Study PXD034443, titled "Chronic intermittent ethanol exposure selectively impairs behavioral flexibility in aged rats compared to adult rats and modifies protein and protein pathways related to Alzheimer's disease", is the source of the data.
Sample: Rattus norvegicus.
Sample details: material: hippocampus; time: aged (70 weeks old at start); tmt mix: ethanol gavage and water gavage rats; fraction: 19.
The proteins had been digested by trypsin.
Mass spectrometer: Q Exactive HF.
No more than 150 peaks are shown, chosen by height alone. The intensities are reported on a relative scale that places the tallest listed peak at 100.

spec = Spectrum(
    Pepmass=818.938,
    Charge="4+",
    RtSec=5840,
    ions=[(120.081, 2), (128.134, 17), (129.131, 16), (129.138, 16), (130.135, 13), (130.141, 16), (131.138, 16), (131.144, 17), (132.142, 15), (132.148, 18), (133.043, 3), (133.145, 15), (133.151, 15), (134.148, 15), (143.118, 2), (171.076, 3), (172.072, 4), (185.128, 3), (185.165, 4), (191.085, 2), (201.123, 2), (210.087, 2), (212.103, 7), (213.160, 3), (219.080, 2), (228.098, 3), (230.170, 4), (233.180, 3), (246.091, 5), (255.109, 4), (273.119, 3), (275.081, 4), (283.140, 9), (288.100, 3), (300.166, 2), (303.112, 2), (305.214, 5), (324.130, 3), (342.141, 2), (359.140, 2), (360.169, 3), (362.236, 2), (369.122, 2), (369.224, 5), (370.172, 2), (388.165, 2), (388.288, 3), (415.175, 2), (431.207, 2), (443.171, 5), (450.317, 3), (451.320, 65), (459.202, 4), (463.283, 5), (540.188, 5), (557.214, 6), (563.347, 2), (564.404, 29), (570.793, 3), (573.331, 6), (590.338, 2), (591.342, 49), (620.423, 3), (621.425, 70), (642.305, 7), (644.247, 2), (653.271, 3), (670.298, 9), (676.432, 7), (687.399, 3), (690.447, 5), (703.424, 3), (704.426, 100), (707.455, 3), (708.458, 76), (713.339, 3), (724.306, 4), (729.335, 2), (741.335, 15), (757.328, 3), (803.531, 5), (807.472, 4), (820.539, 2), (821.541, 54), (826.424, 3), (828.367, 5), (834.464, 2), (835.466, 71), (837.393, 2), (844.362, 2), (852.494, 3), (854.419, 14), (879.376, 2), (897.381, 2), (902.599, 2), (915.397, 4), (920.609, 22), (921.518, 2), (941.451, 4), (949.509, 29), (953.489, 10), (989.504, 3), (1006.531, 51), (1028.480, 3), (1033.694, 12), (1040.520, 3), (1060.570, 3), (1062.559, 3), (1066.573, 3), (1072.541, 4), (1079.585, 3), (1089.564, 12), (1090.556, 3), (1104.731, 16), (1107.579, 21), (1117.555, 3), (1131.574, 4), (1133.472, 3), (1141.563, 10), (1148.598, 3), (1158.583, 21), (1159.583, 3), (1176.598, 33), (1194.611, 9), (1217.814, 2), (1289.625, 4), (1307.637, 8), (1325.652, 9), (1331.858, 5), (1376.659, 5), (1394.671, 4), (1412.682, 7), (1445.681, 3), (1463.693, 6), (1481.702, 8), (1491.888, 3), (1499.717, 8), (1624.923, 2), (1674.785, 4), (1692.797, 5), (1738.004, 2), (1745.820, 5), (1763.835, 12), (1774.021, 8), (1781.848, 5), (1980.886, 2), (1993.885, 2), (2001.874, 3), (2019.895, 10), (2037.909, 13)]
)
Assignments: 704.43 b(4)+, 708.46 y(4)+, 835.47 b(5)+, 621.43 y(3)+, 451.32 y(1)+, 821.54 y(5)+, 1006.53 b(7)+, 591.34 b(3)+, 1176.60 b(9)-H2O+, 564.40 y(2)+, 949.51 b(6)+, 920.61 y(6)+, 1107.58 b(8)+, 132.15 tag reporter, 128.13 tag reporter, 131.14 tag reporter, 131.14 tag reporter, 1104.73 y(8)+, 129.14 tag reporter, 130.14 tag reporter, 129.13 tag reporter, 133.15 tag reporter, 134.15 tag reporter, 133.15 tag reporter, 132.14 tag reporter, 130.14 tag reporter, 2037.91 b(18)-H2O+, 1089.56 b(8)-H2O+, 1033.69 y(7)+, 1763.84 b(15)-H2O+, 1194.61 b(9)+, 1325.65 b(10)+, 283.14 internal PNA, 1481.70 b(12)-H2O+, 1307.64 b(10)-H2O+, 1774.02 y(15)+, 1499.72 b(12)+, 212.10 internal PN, 676.43 a(4)+, 1412.68 b(11)+, 557.21 internal PNAC(cam)GG, 573.33 b(3)-H2O+, 463.28 b(2)+, 1781.85 b(15)+, 1692.80 b(14)-H2O+, 443.17 internal PNAC(cam), 803.53 y(5)-H2O+, 1331.86 y(11)+, 690.45 y(4)-H2O+, 246.09 internal MN, 305.21 whole tag, 275.08 internal C(cam)GG, 1394.67 b(11)-H2O+, 255.11 internal NGT-H2O, 172.07 internal NG, 185.17 internal LV-CO, 807.47 a(5)+, 273.12 internal NGT, 687.40 b(4)-NH3+, 1079.59 a(8)+, 213.16 internal LV, 1491.89 y(12)+, 133.04 immonium C(cam), 989.50 b(7)-NH3+, 185.13 internal IA, 191.09 internal SM-CO, 219.08 internal SM, 362.24 b(1)+, 921.52 a(6)+, 1980.89 b(17)-H2O+, 201.12 internal LS, 370.17 internal SPNA, 902.60 y(6)-H2O+, 563.35 a(3)+, 388.17 internal C(cam)GGI, 1217.81 y(9)+, 303.11 internal MNG
Peptide matches:
1. (tmtpro)-GTQLMNGTSMSSPNAC(cam)GGIALVLSGLK(tmtpro) 0.99
Mods: a TMTpro tag on the N-terminus, carbamidomethylation on C16 and a TMTpro tag on K27
Calculated mass: 3271.7224 Da
Protein: Tripeptidyl-peptidase 2 (Tpp2, Q64560)
Protein positions: 441-467
Species: Rattus norvegicus
Measured neutral mass: 3271.723 Da
Order taken from the database: P13-A15